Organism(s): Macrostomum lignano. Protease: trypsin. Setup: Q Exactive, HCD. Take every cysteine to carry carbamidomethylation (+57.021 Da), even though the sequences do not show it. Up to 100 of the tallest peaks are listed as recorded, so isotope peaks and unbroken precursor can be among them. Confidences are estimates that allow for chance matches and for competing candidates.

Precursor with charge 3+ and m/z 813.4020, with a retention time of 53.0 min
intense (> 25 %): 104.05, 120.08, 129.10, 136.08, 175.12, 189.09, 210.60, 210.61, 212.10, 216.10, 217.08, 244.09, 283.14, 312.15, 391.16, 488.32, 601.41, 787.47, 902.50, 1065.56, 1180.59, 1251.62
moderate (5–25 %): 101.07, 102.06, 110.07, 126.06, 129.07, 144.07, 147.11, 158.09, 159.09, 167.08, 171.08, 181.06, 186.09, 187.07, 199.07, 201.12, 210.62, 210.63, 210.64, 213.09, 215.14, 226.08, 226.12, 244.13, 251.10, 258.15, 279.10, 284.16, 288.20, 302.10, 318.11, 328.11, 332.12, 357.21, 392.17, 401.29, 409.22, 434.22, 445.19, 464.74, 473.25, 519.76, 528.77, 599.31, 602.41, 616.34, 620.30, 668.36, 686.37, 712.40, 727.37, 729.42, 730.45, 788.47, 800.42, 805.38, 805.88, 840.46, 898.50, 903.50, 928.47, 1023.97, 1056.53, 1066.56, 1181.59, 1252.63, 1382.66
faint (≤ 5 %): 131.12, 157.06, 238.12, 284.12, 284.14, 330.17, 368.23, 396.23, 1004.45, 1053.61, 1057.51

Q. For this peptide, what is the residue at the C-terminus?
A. The residue is arginine (R).

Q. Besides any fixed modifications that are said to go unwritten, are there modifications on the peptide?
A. Modifications to report: none.

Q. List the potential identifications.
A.
- DTIDKLNQQMADYDGEISLLR (prob. 99%)

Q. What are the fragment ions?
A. 101.07 [immonium Q]; 102.06 [immonium E]; 104.05 [immonium M]; 136.08 [immonium Y]; 158.09 [y1-NH3]; 175.12 [y1]; 187.07 [int. AD]; 189.09 [a2]; 199.07 [b2-H2O]; 201.12 [int. IS]; 215.14 [int. TI]; 217.08 [b2]; 244.13 [int. DK]; 251.10 [int. DY-CO]; 279.10 [int. DY]; 288.20 [y2]; 302.10 [int. DGE]; 312.15 [b3-H2O]; 318.11 [int. MAD]; 330.17 [b3]; 357.21 [y6-NH3(2+)]; 401.29 [y3]; 445.19 [b4]; 464.74 [b8(2+)]; 488.32 [y4]; 519.76 [b9-H2O(2+)]; 528.77 [b9(2+)]; 601.41 [y5]; 602.41 [y5 isotope]; 668.36 [b6-H2O]; 686.37 [b6]; 730.45 [y6]; 787.47 [y7]; 788.47 [y7 isotope]; 800.42 [b7]; 902.50 [y8]; 903.50 [y8 isotope]; 928.47 [b8]; 1056.53 [b9]; 1065.56 [y9]; 1066.56 [y9 isotope]; 1180.59 [y10]; 1181.59 [y10 isotope]; 1251.62 [y11]; 1252.63 [y11 isotope]; 1382.66 [y12]

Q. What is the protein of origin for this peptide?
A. IF rod domain-containing protein (BOX15_Mlig002432g2, A0A267DRI3), residues 208 to 228 (other genes whose proteins hold it: 3).